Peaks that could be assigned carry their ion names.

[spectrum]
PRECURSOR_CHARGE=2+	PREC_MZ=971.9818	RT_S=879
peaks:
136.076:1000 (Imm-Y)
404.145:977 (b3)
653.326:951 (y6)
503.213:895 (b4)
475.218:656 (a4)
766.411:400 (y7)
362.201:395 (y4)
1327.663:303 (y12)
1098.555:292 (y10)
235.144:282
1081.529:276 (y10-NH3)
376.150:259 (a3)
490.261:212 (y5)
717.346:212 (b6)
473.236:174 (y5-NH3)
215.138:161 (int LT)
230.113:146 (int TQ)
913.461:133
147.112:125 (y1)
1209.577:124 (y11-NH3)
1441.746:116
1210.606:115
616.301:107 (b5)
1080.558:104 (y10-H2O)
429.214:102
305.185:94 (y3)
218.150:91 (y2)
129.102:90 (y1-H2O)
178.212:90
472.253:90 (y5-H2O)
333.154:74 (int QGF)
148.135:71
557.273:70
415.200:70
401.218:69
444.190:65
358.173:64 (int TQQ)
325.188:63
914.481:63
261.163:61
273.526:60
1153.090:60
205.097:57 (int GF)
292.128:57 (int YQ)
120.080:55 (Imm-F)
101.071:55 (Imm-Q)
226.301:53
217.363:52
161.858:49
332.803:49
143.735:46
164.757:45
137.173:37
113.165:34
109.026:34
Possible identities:
  [Gln->pyro-Glu]-QEYVLTQQGFIYQGSAK [firm]
PTMs: cyclisation to pyroglutamate on the N-terminus | Formula: C89H131N21O28 | Mass error: +0.9 ppm | Share of listed intensity explained: 82% | Bonds covered: 12 of 16 | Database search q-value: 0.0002 | Precursor neutral mass: 1941.949 Da | Residues whose order the peaks leave open: Q1-Y3, Q8-F10

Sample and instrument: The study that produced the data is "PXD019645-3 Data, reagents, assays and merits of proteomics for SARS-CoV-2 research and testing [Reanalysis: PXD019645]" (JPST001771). The sample: material: cells. Digestion of the proteins employed trypsin. MS/MS acquired on Orbitrap Fusion Lumos.